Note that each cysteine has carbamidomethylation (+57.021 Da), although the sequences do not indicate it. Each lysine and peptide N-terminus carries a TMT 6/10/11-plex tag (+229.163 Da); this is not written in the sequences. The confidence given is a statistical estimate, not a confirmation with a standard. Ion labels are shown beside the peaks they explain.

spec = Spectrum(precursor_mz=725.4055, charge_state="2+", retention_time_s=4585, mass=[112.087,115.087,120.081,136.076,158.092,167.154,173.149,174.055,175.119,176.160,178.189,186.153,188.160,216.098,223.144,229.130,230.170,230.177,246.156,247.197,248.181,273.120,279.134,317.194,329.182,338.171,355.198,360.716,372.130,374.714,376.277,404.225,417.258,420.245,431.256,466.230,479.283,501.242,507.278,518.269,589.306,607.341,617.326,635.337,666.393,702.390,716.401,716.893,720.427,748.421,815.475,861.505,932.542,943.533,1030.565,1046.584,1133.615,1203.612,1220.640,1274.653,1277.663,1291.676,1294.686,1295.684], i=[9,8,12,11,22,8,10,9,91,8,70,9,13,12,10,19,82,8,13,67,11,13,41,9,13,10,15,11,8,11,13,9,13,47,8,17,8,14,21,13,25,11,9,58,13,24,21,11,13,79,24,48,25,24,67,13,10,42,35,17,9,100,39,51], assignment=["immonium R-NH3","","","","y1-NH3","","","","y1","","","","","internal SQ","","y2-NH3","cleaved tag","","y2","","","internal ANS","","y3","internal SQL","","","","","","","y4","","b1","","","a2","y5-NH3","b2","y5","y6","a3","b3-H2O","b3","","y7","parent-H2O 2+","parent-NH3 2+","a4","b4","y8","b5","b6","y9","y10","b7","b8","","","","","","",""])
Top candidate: W[Trp->Kynurenin]SQLLANSAAR (90%)
Elemental formula: C60[13C]4H105N18[15N]O19; Calculated mass: 1448.7939 Da; Error: +1.8 ppm; Matched intensity: 55%; Bond coverage: 10 of 10; Source protein: Spectrin alpha chain, non-erythrocytic 1 (SPTAN1, Q13813); Taxon: Homo sapiens

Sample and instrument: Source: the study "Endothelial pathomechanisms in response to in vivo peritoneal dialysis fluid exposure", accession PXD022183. Organism(s): Homo sapiens. For digestion, trypsin was used. Recorded with HCD fragmentation (instrument: Q Exactive).